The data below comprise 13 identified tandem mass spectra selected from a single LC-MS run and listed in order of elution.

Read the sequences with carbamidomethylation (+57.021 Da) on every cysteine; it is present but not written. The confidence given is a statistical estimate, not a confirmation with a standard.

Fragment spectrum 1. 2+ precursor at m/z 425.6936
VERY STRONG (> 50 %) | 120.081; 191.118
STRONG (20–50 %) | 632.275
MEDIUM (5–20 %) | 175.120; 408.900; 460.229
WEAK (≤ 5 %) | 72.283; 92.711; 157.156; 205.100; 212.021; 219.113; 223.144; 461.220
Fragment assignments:
175.120 y1 +R
460.229 y4 +NGN
632.275 y6 +GD
219.113 b2 +AF
191.118 a2
120.081 imm(F)
First choice: AFGDNGNR (probable)
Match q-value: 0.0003
Protein: DUF4044 domain-containing protein (SPD_0963, A0A0H2ZN58)
Residues: 2-9
Precursor neutral mass: 849.373 Da

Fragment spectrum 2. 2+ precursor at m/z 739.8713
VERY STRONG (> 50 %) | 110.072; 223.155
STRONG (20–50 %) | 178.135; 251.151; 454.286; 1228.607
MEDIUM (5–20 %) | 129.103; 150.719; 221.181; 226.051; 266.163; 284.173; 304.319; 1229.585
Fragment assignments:
284.173 y2 +HK
454.286 y4 +GI
1228.607 y11
251.151 b2 +HI
129.103 y1-H2O
266.163 y2-H2O
223.155 a2
110.072 imm(H)
First choice: HITTSNQQDGIHK (probable)
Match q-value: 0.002
Protein: Cof family protein (SPD_1794, A0A0H2ZP04)
Residues: 259-271
Precursor neutral mass: 1477.728 Da

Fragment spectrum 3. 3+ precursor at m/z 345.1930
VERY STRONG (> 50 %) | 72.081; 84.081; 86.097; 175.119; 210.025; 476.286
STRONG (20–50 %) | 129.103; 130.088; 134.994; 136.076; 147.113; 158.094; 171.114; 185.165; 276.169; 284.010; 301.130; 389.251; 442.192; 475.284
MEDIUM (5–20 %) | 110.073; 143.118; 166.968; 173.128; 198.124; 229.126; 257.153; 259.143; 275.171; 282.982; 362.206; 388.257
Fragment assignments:
175.119 y1 +R
276.169 y2 +T
389.251 y3 +I
476.286 y4 +S
158.094 y1-NH3
259.143 y2-NH3
198.124 b2-H2O
442.192 b4-NH3
72.081 imm(V)
84.081 imm(K-NH3)
86.097 imm(L/I)
First choice: KSENVSITR (confident)
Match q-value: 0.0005
Protein: ATP-dependent Clp protease ATP-binding subunit ClpX (clpX, Q04JH9)
Residues: 192-200
Precursor neutral mass: 1032.557 Da

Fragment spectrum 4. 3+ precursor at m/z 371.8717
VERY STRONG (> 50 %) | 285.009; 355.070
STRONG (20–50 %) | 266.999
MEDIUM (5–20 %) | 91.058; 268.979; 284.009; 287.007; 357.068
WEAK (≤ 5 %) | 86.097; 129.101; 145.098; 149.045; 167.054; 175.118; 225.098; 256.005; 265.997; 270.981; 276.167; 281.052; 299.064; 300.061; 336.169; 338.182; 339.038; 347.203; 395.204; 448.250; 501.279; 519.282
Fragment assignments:
175.118 y1 +R
276.167 y2 +T
347.203 y3 +A
448.250 y4 +T
519.282 y5 +A
225.098 b2 +SH
338.182 b3 +I
395.204 b4 +G
501.279 y5-H2O
86.097 imm(L/I)
First choice: SHIGVTATATR (probable)
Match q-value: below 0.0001
Protein: Aspartokinase (SPD_0377, A0A0H2ZN74)
Residues: 396-406
Precursor neutral mass: 1112.593 Da

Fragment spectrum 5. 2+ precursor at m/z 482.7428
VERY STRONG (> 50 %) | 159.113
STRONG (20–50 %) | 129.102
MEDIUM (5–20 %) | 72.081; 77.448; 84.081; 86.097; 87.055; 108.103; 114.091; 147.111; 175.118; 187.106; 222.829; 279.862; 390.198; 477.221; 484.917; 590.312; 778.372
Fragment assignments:
147.111 y1 +K
390.198 y4 +GGE
477.221 y5 +S
590.312 y6 +L
778.372 y8 +GM
187.106 b2 +SV
129.102 y1-H2O
159.113 a2
72.081 imm(V)
84.081 imm(K-NH3)
86.097 imm(L/I)
First choice: SVGMLSGGEK (confident)
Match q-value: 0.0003
Protein: ABC transporter, ATP-binding protein (SPD_0998, A0A0H2ZQ80)
Residues: 440-449
Precursor neutral mass: 963.471 Da

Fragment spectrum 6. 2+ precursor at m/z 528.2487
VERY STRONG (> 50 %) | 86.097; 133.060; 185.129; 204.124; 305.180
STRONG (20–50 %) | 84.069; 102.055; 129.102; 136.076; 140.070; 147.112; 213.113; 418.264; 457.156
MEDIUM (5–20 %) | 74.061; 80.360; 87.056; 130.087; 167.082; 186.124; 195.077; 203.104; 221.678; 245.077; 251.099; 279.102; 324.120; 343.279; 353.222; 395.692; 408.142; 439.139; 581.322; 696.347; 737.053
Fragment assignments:
147.112 y1 +K
305.180 y3 +TG
418.264 y4 +I
581.322 y5 +Y
696.347 y6 +D
129.102 y1-H2O
130.087 y1-NH3
186.124 y2-H2O
457.156 b4-H2O
102.055 a1
203.104 a2
245.077 int. ED
74.061 imm(T)
86.097 imm(L/I)
136.076 imm(Y)
First choice: ETEDYITGK (confident)
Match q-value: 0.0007
Protein: Phosphate import ATP-binding protein PstB 1 (pstB1, P63373)
Residues: 242-250
Precursor neutral mass: 1054.483 Da

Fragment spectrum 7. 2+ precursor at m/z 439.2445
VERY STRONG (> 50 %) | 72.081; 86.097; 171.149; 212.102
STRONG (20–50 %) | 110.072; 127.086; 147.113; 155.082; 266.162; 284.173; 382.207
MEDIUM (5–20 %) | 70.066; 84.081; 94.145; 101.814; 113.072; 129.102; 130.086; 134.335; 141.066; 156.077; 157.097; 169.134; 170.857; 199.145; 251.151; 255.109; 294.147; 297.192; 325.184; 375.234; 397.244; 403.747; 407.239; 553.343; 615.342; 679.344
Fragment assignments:
147.113 y1 +K
294.147 y2 +M[+15.9949]
407.239 y3 +I
679.344 y6 +GQS
199.145 b2 +VV
129.102 y1-H2O
130.086 y1-NH3
171.149 a2
157.097 int. VG
72.081 imm(V)
84.081 imm(K-NH3)
86.097 imm(L/I)
First choice: VVGQSIM[+15.9949]K (confident)
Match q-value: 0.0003
Protein: Ribonuclease J (rnj, A0A0H2ZMS9)
Residues: 211-218
Precursor neutral mass: 876.474 Da

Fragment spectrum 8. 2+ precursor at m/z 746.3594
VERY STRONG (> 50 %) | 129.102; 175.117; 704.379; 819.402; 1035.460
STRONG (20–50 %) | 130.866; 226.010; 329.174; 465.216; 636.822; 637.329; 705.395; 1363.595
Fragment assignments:
175.117 y1 +R
704.379 y6
819.402 y7 +D
1035.460 y9 +TD
1363.595 y12 +AEQ
329.174 b3 +KAE
First choice: KAEQTDDAVEVMR (probable)
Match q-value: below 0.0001
Protein: DhaL domain-containing protein (SP_0443, A0A0H2UNS2)
Residues: 145-157
Precursor neutral mass: 1490.704 Da

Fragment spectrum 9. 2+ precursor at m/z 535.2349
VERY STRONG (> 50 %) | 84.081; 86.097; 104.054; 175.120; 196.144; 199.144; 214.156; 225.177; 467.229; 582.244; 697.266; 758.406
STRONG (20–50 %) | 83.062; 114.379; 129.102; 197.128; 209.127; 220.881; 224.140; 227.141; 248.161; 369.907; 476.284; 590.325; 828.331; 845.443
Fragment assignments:
175.120 y1 +R
467.229 y3 +YE
582.244 y4 +D
697.266 y5 +D
828.331 y6 +M
224.140 b2-H2O
214.156 a2
86.097 imm(L/I)
104.054 imm(M)
First choice: QLMDDYER (confident)
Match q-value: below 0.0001
Protein: UTP--glucose-1-phosphate uridylyltransferase (cap4C, P58313)
Residues: 148-155
Precursor neutral mass: 1068.455 Da

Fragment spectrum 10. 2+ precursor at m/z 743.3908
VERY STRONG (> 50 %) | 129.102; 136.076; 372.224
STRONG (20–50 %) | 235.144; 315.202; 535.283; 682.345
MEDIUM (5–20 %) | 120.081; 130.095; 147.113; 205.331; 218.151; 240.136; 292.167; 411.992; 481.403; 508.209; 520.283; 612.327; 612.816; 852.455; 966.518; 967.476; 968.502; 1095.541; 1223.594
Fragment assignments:
147.113 y1 +K
218.151 y2 +A
315.202 y3 +P
372.224 y4 +G
535.283 y5 +Y
682.345 y6 +F
852.455 y8 +GI
966.518 y9 +N
1095.541 y10 +E
612.327 y11(2+) +K
520.283 b4
129.102 y1-H2O
235.144 a2
292.167 int. YK
120.081 imm(F)
136.076 imm(Y)
First choice: VYKENGIFYGPAK (confident)
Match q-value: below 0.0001
Protein: Glutamate dehydrogenase (gdhA, A0A0H2ZR49)
Residues: 358-370
Precursor neutral mass: 1484.767 Da

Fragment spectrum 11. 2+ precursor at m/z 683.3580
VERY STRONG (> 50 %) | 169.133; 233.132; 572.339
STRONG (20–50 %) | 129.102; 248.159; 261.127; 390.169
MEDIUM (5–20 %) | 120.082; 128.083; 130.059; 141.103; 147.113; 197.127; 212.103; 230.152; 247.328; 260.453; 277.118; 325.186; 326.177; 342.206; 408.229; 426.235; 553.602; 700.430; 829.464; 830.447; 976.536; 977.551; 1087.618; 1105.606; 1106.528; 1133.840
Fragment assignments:
147.113 y1 +K
248.159 y2 +T
572.339 y5 +PNI
700.430 y6 +K
829.464 y7 +E
976.536 y8 +F
1105.606 y9 +E
261.127 b2 +M[+15.9949]I
390.169 b3 +E
129.102 y1-H2O
230.152 y2-H2O
342.206 y6-NH3(2+)
197.127 b2-CH4SO
233.132 a2
212.103 int. PN
277.118 int. EF
325.186 int. PNI
426.235 int. PNIT
120.082 imm(F)
First choice: M[+15.9949]IEFEKPNITK (confident)
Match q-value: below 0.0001
Protein: DNA-directed RNA polymerase subunit alpha (rpoA, Q04ML1)
Residues: 1-11
Precursor neutral mass: 1364.701 Da

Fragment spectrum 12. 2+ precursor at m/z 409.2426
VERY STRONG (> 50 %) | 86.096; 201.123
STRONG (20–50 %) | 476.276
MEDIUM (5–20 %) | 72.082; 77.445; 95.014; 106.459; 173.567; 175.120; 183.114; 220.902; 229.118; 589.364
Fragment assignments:
175.120 y1 +R
476.276 y4 +SLT
589.364 y5 +I
229.118 b2 +DL
201.123 a2
86.096 imm(L/I)
First choice: DLISLTR (probable)
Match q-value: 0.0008
Protein: Tagatose-6-phosphate kinase (SPD_0772, A0A0H2ZPQ7)
Residues: 146-152
Precursor neutral mass: 816.471 Da

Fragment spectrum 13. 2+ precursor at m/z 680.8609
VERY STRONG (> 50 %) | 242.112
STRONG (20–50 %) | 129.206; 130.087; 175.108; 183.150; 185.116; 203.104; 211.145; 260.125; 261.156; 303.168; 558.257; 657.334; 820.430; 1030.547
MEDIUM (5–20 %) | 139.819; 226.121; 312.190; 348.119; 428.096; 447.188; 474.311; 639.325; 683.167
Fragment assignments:
261.156 y2 +NK
820.430 y7
203.104 b2 +TT
260.125 b3 +G
130.087 y1-NH3
242.112 b3-H2O
175.108 a2
183.150 int. PI-CO
211.145 int. PI
226.121 int. GAP
558.257 int. PITMD
657.334 int. PITMDV
First choice: TTGAPITMDVINK (probable)
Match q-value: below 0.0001
Protein: Chorismate synthase (aroC, Q04JX3)
Residues: 67-79
Precursor neutral mass: 1359.707 Da

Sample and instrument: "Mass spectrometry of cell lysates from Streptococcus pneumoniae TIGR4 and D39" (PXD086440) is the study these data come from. Organisms in this study: Streptococcus pneumoniae TIGR4 and Streptococcus pneumoniae D39. Enzymatic digestion was performed using trypsin. Instrument = Q Exactive HF.